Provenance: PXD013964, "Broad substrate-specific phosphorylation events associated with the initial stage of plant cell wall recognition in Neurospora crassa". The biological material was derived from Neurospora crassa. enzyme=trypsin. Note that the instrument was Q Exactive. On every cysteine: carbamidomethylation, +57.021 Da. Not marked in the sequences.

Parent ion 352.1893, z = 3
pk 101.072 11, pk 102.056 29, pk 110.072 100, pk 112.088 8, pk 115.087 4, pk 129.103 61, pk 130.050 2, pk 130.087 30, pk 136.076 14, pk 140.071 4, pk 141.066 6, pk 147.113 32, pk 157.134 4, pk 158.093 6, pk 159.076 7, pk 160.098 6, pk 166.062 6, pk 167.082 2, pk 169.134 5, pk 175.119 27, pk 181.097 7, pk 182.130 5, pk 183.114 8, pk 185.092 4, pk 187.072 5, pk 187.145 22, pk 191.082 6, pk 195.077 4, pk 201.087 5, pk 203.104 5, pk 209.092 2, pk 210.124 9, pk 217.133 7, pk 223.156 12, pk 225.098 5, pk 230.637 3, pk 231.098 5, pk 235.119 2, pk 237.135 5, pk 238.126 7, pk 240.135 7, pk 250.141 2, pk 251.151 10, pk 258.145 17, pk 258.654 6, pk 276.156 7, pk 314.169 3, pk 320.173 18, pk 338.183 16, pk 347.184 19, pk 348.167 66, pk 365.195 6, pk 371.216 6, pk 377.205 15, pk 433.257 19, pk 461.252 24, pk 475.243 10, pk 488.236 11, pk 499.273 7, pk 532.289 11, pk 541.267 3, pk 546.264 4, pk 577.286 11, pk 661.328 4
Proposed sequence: QVHIAETEK
Confidence: confident, 99%
Next best: none
Molecular formula: C45H75N13O16
Calculated monoisotopic mass: 1053.5455 Da
Mass error: +0.6 ppm
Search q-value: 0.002
Source protein: 2,3-bisphosphoglycerate-independent phosphoglycerate mutase (emp-6, Q7S5B2)
Residues: 327-335
Neutral mass: 1053.546 Da
Residues the ladder does not order: Q1-H3, A5-E6
Fragment annotation: [(110.072, "Imm-H"), (348.167, "b3-NH3+"), (129.103, "y1-H2O+"), (147.113, "y1+"), (130.087, "y1-NH3+"), (102.056, "Imm-E"), (461.252, "b4-NH3+"), (347.184, "b3-H2O+"), (258.145, "y2-H2O+"), (377.205, "y3+"), (223.156, "HI-CO internal"), (488.236, "y4-H2O+"), (577.286, "y5+"), (532.289, "b5-NH3+"), (101.072, "a1+"), (251.151, "HI internal"), (210.124, "b2-H2O+"), (276.156, "y2+"), (365.195, "b3+"), (203.104, "ET-CO internal"), (201.087, "AE internal"), (237.135, "VH internal"), (231.098, "ET internal"), (661.328, "b6-NH3+"), (230.637, "b4-H2O++")]